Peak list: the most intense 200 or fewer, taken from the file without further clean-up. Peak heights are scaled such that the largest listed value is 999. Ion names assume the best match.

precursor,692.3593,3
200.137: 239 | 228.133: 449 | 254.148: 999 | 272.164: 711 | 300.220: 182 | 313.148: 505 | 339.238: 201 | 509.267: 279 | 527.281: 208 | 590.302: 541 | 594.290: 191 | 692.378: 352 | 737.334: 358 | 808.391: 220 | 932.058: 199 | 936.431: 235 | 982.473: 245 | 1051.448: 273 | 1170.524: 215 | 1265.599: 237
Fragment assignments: 590.302 = y6+, 737.334 = y7+, 808.391 = y8+, 936.431 = y9+, 1051.448 = y10+, 1265.599 = y12+, 272.164 = b3+, 254.148 = b3-H2O+, 313.148 = int. PSGA, 527.281 = int. PSGALT
Proposed peptide: VATIPSGALTLDQAM[Oxidation]GGGFPR
Assignment confidence: strong, 90%
Chemical formula: C90H147N25O29S; Bond coverage: 7 of 20; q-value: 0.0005; Measured neutral mass: 2074.056 Da; Residues the ladder does not order: V1-T3, I4-L9, T10-L11, G16-R21

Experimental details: The study covers Synechococcus sp. and Picosynechococcus sp. PCC 7002. Sample details: strain: PCC 7002; material: cells; medium: A+ medium, 37 °C, continuous light; treatment: biotin-phenol 2.5 mM 30 min then H2O2 10 mM 1 min (APEX2 labelling); extract: streptavidin enrichment of biotinylated proteins, on-bead trypsin digest. The protease here was trypsin. The peptides were measured on Q Exactive HF-X. Fragment peaks have been charge-reduced to 1+ wherever their charge could be determined.